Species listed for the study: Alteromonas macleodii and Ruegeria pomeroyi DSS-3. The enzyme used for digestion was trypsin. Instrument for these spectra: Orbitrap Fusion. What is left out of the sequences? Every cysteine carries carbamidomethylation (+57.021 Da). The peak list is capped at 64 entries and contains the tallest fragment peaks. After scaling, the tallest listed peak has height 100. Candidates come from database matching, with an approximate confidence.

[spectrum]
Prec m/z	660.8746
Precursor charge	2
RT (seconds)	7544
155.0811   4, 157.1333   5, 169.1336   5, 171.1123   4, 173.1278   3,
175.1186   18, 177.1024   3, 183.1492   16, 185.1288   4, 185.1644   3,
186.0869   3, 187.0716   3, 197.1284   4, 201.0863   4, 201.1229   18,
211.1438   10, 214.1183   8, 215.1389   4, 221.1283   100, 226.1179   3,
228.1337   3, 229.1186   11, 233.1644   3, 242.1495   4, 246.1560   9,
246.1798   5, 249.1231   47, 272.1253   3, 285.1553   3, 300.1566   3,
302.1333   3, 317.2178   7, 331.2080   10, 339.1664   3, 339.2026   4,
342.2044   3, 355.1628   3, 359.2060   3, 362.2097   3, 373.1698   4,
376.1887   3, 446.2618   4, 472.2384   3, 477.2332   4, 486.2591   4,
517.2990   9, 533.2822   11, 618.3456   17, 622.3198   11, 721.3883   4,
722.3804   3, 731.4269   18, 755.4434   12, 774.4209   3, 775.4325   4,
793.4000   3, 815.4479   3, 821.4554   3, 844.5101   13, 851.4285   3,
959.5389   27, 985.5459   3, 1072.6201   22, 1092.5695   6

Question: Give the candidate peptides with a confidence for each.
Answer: TFLDILTAEAVK (confidence 0.99)

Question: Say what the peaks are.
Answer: 246.18 y2+, 317.22 y3+, 446.26 y4+, 517.30 y5+, 618.35 y6+, 731.43 y7+, 844.51 y8+, 959.54 y9+, 1072.62 y10+, 249.12 b2+, 362.21 b3+, 477.23 b4+, 221.13 a2+, 171.11 internal AV, 197.13 internal LT-H2O, 201.09 internal AE, 201.12 internal LD-CO, 215.14 internal LT, 229.12 internal LD, 272.13 internal AEA, 300.16 internal EAV, 302.13 internal TAE, 342.20 internal LDI, 373.17 internal TAEA, 376.19 internal FLD